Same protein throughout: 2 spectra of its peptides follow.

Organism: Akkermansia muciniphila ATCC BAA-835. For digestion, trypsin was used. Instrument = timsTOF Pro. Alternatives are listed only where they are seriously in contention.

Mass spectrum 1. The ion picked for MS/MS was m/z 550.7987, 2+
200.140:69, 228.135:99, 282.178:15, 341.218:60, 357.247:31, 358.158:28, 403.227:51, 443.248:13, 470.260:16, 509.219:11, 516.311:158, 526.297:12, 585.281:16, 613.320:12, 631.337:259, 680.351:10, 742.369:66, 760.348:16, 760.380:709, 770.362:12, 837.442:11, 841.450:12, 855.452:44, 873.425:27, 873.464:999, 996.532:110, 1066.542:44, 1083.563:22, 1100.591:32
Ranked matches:
1. NIIEDLVER (0.99)
Marked peaks:
403.227	y3
516.311	y4
631.337	y5
760.380	y6
873.464	y7
228.135	b2
341.218	b3
470.260	b4
585.281	b5
613.320	y5-H2O
742.369	y6-H2O
855.452	y7-H2O
680.351	b6-H2O
200.140	a2
1100.591	p
358.158	int(IED)

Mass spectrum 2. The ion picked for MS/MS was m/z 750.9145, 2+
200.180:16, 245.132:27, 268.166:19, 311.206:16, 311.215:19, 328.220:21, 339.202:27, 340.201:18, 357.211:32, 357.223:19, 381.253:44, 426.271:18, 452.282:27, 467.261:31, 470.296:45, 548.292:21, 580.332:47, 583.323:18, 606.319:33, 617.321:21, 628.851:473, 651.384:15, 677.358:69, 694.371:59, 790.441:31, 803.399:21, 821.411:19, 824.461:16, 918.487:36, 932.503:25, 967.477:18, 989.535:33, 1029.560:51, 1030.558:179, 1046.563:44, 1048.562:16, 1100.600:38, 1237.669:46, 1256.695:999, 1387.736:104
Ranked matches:
1. LMPIGAQLAAQYPK (0.99)
Marked peaks:
606.319	y5
677.358	y6
790.441	y7
918.487	y8
989.535	y9
1046.563	y10
580.332	y11++
1256.695	y12
628.851	y12++
1387.736	y13
694.371	y13++
245.132	b2
583.323	b6
824.461	b8
268.166	int(PIG)
339.202	int(PIGA)
467.261	int(PIGAQ)
Looks chimeric with: LITAAPITTIEEAR [z=2] - b3 328.220, b5 470.296, y5 617.321, y8 932.503

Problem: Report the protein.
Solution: PpiC-type peptidyl-prolyl cis-trans isomerase (Amuc_0289, B2UMS5).

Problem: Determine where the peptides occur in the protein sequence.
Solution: LMPIGAQLAAQYPK (103-116), NIIEDLVER (131-139).

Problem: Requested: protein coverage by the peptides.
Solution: Coverage by residue: 23 of 384 (6%).